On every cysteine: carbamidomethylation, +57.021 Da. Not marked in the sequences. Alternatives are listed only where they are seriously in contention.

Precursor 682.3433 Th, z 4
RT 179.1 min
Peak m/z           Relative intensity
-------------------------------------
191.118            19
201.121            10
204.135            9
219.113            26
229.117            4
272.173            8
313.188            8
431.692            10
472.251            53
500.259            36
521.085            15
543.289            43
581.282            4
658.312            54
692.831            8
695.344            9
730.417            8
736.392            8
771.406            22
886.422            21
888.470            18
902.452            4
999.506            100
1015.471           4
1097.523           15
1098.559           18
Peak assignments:
ion	m/z
y2 +GK	204.14
y7	771.41
y8 +M	902.45
y9 +P	999.51
y9++	500.26
y10 +V	1098.56
b2 +FA	219.11
b9	1015.47
y21-NH3++	1097.52
a2	191.12
VT internal	201.12
Proposed peptide: FASPLEQQNPATSASVVPMMVHVTGK (prob. 90%)
Modified residues: none
Elemental formula: C119H192N32O37S2
Calculated mass: 2725.3568 Da
Share of listed intensity explained: 49%
Bonds covered: 7 of 25
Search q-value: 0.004
Protein: Uncharacterized protein (PP_1246, Q88NG3)
Position in protein: 487-512

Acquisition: Sample organism: Pseudomonas putida KT2440. Experimental condition: strain: PaW85 (KT2440 isogenic); material: whole cells; genotype: wild type; medium: M9 glucose + casamino acids; time: mid-log phase. Proteins were digested with trypsin. Analysis was carried out on LTQ Orbitrap XL.